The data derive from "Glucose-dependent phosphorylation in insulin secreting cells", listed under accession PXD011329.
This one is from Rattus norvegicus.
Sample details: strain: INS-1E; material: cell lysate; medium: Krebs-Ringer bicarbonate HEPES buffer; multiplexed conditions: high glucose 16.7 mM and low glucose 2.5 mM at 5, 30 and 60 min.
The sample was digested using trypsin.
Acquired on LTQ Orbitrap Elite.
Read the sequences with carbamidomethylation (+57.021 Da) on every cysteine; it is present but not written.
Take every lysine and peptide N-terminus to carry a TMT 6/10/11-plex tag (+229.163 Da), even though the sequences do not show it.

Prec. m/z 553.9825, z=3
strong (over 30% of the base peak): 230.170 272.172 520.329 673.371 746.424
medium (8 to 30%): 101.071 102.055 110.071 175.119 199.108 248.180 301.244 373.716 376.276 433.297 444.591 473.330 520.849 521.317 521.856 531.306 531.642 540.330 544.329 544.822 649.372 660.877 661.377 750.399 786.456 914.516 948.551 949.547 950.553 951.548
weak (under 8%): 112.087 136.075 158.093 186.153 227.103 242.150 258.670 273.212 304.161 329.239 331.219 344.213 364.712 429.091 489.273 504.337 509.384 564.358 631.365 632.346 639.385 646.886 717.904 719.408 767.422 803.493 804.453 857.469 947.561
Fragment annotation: Q immonium = 101.071, E immonium = 102.055, cleaved tag = 230.170, b1 = 344.213, y5-H2O++ = 364.712, y5++ = 373.716, y1 = 376.276, y2 = 433.297, y3 = 520.329, b3 = 544.329, y4-H2O = 631.365, y4-NH3 = 632.346, y4 = 649.372, b4 = 673.371, y5 = 746.424, b5 = 786.456, b6 = 914.516
First choice: NTVELQPESGK
Confidence in the match: very strong, 99%
Mods: only the fixed ones
Elemental formula: C66[13C]8H124N16[15N]2O24
Cleavages seen: 9 of 10
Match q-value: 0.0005
Taxon: Rattus norvegicus
Precursor neutral mass: 1658.926 Da
Residues whose order the peaks leave open: T2-V3